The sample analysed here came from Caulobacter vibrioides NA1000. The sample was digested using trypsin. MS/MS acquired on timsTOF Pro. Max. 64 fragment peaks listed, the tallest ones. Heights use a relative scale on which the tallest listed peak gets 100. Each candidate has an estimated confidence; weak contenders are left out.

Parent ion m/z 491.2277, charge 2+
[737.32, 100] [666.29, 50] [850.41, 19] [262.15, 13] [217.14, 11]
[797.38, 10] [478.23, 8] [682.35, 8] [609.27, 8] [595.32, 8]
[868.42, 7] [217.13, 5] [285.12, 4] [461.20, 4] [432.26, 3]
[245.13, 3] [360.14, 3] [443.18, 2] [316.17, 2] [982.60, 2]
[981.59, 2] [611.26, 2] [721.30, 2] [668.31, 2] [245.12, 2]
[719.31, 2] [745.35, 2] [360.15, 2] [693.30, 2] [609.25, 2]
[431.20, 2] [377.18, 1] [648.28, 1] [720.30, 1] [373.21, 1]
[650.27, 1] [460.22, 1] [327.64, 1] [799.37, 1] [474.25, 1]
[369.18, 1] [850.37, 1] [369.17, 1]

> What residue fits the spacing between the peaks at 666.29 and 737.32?
The interval measures 71.03 and matches alanine (A), residue mass 71.04.

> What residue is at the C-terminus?
Arginine [R].

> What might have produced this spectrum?
MLAGMTDSR (secure)

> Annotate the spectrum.
737.32 -> y7; 666.29 -> y6; 850.41 -> y8; 262.15 -> y2; 217.14 -> a2; 478.23 -> y4; 609.27 -> y5; 461.20 -> y4-NH3; 245.13 -> b2; 316.17 -> b3; 245.12 -> y2-NH3; 719.31 -> y7-H2O; 360.15 -> y3-NH3; 377.18 -> y3; 648.28 -> y6-H2O; 720.30 -> b7; 460.22 -> y4-H2O; 369.17 -> y7 2+
Looks chimeric with: LADSYGISR, 2+, precursor 491.25. Ions: 432.26 -> y4; 595.32 -> y5; 682.35 -> y6; 797.38 -> y7; 868.42 -> y8